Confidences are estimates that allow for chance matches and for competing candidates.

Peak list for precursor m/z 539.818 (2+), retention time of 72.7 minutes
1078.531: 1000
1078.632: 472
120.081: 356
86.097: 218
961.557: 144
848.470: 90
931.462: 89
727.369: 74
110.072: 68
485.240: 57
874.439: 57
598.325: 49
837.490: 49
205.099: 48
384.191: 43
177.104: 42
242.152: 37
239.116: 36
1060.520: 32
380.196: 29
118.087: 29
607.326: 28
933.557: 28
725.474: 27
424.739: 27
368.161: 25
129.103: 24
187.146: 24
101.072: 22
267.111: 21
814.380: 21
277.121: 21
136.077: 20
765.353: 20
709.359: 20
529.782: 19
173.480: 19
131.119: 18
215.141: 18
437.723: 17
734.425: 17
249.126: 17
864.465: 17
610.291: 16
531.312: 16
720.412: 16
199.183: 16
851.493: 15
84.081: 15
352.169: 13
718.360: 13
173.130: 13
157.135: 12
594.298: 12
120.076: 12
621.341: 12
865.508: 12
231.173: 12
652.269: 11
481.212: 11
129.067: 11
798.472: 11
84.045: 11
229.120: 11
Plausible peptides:
  IQLEHLNIV: 0.98
Formula: C49H83N13O14; Explained intensity: 33%; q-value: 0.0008; Taxon: Homo sapiens; Residues whose order the peaks leave open: I1-Q2, L3-H5
Annotated peaks:
118.087 y1
231.173 y2
837.490 y7
242.152 b2
621.341 b5
734.425 b6
848.470 b7
424.739 b7 2+
961.557 b8
933.557 a8
531.312 p-NH3 2+
1078.632 p
84.045 Imm-E-H2O
86.097 Imm-L/I
101.072 Imm-Q
110.072 Imm-H
Likely co-fragmented peptide: FGFEITHEV (2+), giving b2 205.099, b3 352.169, y3 384.191, b4 481.212, y4 485.240, b5 594.298, y5 598.325, y6 727.369, y7 874.439, y8 931.462

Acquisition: Sample origin: Homo sapiens. Sample conditions: run type: fraction series; strain: SK-N-MC expressing HLA-A*02:01; material: cells; health: Ewing sarcoma; treatment: untreated; extract: HLA class I peptides (bb7.2 immunoprecipitation); fraction: 6. The experiment did not involve protease digestion of the sample. Spectra were acquired on Orbitrap Fusion.